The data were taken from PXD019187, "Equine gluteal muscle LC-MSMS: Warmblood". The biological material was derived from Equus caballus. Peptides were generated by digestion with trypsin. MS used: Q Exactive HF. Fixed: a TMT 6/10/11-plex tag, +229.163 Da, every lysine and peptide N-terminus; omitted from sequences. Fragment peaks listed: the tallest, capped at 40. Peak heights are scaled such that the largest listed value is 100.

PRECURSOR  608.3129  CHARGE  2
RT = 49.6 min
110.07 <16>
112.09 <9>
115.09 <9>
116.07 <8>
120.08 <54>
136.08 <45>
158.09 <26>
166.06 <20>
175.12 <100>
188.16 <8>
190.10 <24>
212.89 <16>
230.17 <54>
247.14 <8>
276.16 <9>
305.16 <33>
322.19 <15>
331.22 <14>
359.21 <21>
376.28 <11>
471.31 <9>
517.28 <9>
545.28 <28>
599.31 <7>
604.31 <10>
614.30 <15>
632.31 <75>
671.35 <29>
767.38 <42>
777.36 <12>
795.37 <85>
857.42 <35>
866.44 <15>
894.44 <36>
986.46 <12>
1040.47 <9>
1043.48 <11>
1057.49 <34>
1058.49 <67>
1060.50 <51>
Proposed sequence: EGESYVFR 0.99
PTMs: only the fixed ones
Elemental formula: C52[13C]4H83N12[15N]O17
Calculated monoisotopic mass: 1214.6134 Da
Bond coverage: 6 of 7
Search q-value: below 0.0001
Species: Equus caballus
Precursor neutral mass: 1214.611 Da
Fragment annotation:
ion	m/z
y1	175.12
y2	322.19
y5	671.35
y7	857.42
b1	359.21
b3	545.28
b4	632.31
b5	795.37
b6	894.44
y1-NH3	158.09
y2-NH3	305.16
b4-H2O	614.30
b5-H2O	777.36
a1	331.22
a3	517.28
a4	604.31
a5	767.38
a6	866.44
precursor-H2O++	599.31
internal-VF	247.14
R-NH3 immonium	112.09
F immonium	120.08
Y immonium	136.08
cleaved tag	230.17